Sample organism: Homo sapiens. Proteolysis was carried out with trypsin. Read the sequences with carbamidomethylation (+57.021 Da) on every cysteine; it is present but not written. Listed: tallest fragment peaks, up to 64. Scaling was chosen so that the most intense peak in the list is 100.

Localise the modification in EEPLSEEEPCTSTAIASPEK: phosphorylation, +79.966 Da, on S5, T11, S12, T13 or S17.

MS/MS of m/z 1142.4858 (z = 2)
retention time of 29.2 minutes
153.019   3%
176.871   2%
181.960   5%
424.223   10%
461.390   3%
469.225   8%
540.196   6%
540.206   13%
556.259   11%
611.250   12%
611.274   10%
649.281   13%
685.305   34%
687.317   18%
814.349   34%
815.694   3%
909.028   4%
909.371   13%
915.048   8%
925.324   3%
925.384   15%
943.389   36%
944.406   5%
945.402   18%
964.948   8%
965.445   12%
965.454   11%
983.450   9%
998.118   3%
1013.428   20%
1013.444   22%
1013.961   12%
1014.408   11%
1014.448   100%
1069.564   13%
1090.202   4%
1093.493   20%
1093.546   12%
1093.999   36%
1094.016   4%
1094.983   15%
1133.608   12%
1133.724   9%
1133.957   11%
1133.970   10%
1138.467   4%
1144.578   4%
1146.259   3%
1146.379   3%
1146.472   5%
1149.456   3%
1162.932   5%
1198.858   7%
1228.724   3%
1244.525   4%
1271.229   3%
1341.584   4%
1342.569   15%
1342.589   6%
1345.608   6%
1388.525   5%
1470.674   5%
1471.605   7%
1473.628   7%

The site is S17, and the peptide is written EEPLSEEEPCTSTAIAS(ph)PEK. S17, not T13, is consistent with y4 at 540.206 and y5 at 611.250. y4 at 540.206, y5 at 611.250 and b12 at 1388.525 will fit S17 but will not fit S12. Checked against y4 at 540.206, y5 at 611.250 and y9 at 983.450: S17 fits, no fit for T11.

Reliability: high, 99%
Peak assignments: 540.206 y4, 611.250 y5, 983.450 y9, 1244.525 y11, 1341.584 y12, 1013.444 y18++, 469.225 b4, 556.259 b5, 685.305 b6, 814.349 b7, 943.389 b8, 1388.525 b12, 965.445 y9-H2O, 925.384 b8-H2O, 1471.605 b13-H2O, 1093.493 prec-H3PO4++, 1133.970 prec-NH3++, 1093.999 prec-H3PO4++ 13C, 1342.589 y12 13C